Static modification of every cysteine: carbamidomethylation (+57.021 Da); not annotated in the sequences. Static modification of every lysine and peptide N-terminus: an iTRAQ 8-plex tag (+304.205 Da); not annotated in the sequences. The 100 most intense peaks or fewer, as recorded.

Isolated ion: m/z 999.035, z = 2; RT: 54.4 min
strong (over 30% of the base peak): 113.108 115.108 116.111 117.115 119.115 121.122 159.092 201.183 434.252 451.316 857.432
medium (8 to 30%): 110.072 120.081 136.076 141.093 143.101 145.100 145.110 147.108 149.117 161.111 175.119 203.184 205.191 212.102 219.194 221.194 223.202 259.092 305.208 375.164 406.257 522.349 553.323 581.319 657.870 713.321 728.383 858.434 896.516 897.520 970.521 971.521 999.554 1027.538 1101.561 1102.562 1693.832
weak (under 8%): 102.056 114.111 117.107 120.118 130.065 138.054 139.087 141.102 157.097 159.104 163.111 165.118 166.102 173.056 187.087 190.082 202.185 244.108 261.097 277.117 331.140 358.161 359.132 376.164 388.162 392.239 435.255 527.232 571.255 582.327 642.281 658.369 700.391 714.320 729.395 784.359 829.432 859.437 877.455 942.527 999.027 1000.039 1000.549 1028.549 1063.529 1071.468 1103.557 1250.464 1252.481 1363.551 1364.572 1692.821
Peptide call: EFFEIMPNYAK (0.99)
Mods: only the fixed ones; Chemical formula: C80[13C]14H141N19[15N]2O24S; Cleavages seen: 8 of 10; Neutral mass: 1996.055 Da; Order not fixed by the main ion series: P7-Y9
Assigned peaks:
Imm-E	102.056
reporter	113.108
reporter	114.111
reporter	115.108
reporter	116.111
reporter	117.107
reporter	117.115
reporter	119.115
reporter	120.118
reporter	121.122
Imm-Y	136.076
PNY internal	375.164
PNY internal+i	376.164
a1	406.257
b1	434.252
b1+i	435.255
y1	451.316
y2	522.349
a2	553.323
b2	581.319
b2+i	582.327
a3	700.391
b3	728.383
a4	829.432
b4	857.432
b4+i	858.434
b4+2i	859.437
y5	896.516
y5+i	897.520
b5	970.521
b5+i	971.521
p^2	999.027
y6	1027.538
y6+i	1028.549
b6	1101.561
b6+i	1102.562
b6+2i	1103.557

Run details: Cleavage enzyme: trypsin. Recorded on Q Exactive.